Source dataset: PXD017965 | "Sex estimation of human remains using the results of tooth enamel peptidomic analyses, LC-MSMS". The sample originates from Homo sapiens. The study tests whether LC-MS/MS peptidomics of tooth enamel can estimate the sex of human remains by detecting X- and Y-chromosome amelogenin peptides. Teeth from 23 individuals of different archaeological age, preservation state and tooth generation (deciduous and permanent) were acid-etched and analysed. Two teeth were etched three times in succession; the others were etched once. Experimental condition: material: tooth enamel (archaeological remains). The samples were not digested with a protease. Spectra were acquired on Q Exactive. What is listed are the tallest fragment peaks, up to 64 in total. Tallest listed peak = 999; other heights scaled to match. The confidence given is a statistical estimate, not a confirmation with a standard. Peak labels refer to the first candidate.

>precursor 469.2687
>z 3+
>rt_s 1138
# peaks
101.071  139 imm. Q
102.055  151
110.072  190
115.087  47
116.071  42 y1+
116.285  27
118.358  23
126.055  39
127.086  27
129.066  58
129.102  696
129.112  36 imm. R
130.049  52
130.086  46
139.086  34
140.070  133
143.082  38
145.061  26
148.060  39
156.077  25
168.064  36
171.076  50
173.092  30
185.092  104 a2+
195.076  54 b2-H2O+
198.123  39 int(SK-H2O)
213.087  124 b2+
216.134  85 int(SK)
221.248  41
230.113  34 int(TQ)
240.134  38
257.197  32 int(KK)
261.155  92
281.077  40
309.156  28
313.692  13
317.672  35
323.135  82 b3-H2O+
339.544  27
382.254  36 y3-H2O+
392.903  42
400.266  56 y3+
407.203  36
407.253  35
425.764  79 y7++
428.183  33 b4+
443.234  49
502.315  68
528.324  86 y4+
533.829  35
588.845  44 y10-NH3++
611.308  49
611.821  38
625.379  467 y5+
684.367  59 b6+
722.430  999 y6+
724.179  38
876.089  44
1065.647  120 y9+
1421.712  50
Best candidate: (-17.03)-QTQSKKPPQKRP
Posterior probability: 0.99
Runners-up: n/a
Error: +0.4 ppm
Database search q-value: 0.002
Protein's organism: Homo sapiens
Neutral mass: 1404.784 Da